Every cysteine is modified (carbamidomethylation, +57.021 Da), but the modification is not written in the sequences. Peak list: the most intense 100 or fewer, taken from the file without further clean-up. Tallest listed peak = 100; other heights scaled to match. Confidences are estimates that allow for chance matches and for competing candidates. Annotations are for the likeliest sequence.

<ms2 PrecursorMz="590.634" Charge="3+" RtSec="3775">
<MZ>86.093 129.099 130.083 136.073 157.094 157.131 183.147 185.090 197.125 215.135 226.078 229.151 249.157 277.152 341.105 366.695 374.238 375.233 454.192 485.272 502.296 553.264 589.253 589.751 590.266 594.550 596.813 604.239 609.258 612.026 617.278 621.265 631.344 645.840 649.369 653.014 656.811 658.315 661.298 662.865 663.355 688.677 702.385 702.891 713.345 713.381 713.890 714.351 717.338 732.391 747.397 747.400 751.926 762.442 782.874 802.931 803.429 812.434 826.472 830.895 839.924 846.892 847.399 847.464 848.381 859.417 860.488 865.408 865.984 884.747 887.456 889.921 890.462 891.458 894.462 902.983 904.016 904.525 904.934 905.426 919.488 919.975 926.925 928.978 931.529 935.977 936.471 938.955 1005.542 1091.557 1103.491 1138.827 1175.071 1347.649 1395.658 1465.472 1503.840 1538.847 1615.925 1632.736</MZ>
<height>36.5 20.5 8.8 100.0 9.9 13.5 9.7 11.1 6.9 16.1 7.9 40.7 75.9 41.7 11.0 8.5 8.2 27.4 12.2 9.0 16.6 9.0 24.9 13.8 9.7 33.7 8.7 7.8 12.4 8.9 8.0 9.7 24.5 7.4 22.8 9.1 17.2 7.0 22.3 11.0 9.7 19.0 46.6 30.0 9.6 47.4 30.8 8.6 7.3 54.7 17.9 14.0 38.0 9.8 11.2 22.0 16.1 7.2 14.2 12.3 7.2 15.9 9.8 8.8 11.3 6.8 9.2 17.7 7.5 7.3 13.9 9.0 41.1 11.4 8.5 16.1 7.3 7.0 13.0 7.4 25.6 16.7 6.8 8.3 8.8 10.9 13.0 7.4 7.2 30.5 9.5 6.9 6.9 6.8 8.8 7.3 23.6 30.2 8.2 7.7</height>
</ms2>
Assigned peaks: y3 = 375.233, y7 = 747.400, y8 = 860.488, y9 = 931.529, y10 = 1091.557, b13 = 1395.658, imm Y = 136.073
Best hit: VSYETVCALSDAVSIR
Reliability: 90%
Lower-ranked matches: none in contention
Share of listed intensity explained: 12%
Bond coverage: 5 of 15
Stretches of unproven order: V1-V6, S10-V13, S14-R16

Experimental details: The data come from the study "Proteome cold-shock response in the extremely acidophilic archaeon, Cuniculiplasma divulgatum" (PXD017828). Organism of origin: Cuniculiplasma divulgatum. Conditions of this sample: strain: S5 (JCM 30642T); material: cells; medium: modified DSMZ medium 88. The sample was digested using trypsin.